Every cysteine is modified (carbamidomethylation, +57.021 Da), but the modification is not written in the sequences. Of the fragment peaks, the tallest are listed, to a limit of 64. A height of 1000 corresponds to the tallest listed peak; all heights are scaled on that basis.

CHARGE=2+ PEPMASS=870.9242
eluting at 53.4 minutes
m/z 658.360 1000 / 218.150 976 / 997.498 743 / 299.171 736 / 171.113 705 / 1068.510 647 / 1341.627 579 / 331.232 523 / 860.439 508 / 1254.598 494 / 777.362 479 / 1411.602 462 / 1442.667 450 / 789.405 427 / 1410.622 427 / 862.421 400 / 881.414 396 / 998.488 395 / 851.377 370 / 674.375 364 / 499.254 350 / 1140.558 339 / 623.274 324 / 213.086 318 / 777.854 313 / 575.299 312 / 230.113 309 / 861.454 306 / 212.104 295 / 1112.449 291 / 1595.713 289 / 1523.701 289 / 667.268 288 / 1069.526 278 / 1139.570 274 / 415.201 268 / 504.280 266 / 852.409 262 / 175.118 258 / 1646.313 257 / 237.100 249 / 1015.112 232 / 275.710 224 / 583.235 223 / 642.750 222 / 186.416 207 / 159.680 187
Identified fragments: 171.113 -> b2, 212.104 -> int QT-H2O, 218.150 -> y2, 230.113 -> int QT, 299.171 -> b3, 331.232 -> y3, 499.254 -> y9 2+, 575.299 -> y5, 674.375 -> y6, 777.362 -> y15-NH3 2+, 789.405 -> y7, 860.439 -> y8, 862.421 -> precursor-NH3 2+, 881.414 -> b9, 997.498 -> y9, 1139.570 -> y11, 1254.598 -> y12, 1341.627 -> y13, 1410.622 -> b14, 1442.667 -> y14, 1523.701 -> b15
Leading candidate: GLQTSDAAHADVEDLAK
ID confidence: 99%
Modified residues: none; Molecular formula: C72H117N21O29; Mass error: +0.7 ppm; Explained intensity: 54%; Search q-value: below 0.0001; Protein: 3-hydroxybutyryl-CoA dehydrogenase (hbdA, Q1LRX8); Position in protein: 156-172; Neutral mass: 1739.834 Da

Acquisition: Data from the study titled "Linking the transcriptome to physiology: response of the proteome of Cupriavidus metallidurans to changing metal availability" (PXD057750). The sample was taken from Cupriavidus metallidurans CH34. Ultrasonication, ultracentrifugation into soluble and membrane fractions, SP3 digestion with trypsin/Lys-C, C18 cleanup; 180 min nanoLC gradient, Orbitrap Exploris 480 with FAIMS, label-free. Sample conditions: medium: Tris-buffered mineral salt medium with sodium gluconate. Protein cleavage by trypsin. Acquisition: HCD on Orbitrap Exploris 480.